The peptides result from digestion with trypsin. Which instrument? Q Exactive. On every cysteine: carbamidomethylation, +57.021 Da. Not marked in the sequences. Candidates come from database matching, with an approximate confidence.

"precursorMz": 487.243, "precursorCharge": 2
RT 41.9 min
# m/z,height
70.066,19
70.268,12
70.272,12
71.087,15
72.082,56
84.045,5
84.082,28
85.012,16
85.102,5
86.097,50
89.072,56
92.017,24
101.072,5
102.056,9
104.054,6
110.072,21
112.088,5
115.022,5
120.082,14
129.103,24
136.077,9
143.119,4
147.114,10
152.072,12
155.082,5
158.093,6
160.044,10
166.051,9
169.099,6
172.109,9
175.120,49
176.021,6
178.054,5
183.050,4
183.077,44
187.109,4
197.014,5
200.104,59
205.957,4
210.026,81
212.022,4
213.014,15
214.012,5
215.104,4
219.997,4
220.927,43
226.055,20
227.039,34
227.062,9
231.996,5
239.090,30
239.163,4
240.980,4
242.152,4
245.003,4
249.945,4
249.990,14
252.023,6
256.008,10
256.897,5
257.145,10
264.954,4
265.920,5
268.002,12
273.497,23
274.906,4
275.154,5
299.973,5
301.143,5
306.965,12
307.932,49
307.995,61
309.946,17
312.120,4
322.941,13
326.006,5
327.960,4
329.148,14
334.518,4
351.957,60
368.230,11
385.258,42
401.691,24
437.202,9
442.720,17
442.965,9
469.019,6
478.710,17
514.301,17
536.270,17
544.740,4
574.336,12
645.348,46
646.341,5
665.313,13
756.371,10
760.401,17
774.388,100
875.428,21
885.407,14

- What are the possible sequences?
  1) AQEMEPLR - firm

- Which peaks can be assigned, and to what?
  immonium P 70.066, immonium E-18 84.045, immonium L/I 86.097, immonium Q 101.072, immonium E 102.056, immonium M 104.054, immonium R-17 112.088, y1-17 158.093, a2 172.109, y1 175.120, b2-17 183.077, b2 200.104, b3-17 312.120, b3 329.148, y3-17 368.230, y3 385.258, y7-18^2 442.720, y4 514.301, y5 645.348, y6-18 756.371, y6 774.388

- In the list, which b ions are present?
  b2 and b3.